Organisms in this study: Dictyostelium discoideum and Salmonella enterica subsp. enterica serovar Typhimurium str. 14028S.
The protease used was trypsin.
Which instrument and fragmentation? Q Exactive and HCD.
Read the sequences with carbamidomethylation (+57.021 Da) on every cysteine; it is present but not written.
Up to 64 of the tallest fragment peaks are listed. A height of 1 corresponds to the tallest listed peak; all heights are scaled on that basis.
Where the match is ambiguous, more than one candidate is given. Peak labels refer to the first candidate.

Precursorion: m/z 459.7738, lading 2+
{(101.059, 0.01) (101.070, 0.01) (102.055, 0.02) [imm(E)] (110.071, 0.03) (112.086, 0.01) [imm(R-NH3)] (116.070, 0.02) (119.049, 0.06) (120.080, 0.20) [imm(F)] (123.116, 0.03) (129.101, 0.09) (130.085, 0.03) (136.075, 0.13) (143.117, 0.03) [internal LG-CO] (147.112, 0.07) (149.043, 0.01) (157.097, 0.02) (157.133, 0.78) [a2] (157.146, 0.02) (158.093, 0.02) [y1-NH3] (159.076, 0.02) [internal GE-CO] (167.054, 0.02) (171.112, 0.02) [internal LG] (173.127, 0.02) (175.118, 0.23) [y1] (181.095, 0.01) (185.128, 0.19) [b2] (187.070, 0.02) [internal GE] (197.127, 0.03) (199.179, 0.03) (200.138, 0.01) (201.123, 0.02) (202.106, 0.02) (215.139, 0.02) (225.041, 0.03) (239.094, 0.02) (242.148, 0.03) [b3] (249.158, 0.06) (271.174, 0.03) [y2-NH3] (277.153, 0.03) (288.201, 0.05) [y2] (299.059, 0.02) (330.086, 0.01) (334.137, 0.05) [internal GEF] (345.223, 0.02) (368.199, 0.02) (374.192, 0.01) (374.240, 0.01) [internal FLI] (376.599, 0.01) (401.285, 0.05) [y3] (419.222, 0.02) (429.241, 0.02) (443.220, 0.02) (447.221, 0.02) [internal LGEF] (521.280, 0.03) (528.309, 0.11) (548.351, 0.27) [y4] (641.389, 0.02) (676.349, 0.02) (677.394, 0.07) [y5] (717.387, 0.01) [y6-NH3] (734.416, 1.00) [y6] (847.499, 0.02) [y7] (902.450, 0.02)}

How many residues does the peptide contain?
Its length is 8 residues.

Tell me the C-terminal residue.
Arginine [R].

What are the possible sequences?
ALGEFLIR, probability 99%

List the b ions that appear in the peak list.
b2 and b3.

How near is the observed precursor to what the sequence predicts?
The expected m/z is 459.7740, making the error -0.4 ppm.

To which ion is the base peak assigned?
The peak at m/z 734.416 belongs to y6, i.e. the last 6 residues (GEFLIR), charge 1+.

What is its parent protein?
pre-rRNA 2'-O-ribose RNA methyltransferase (fsjC, Q54NX0, Dictyostelium discoideum), residues 649 to 656.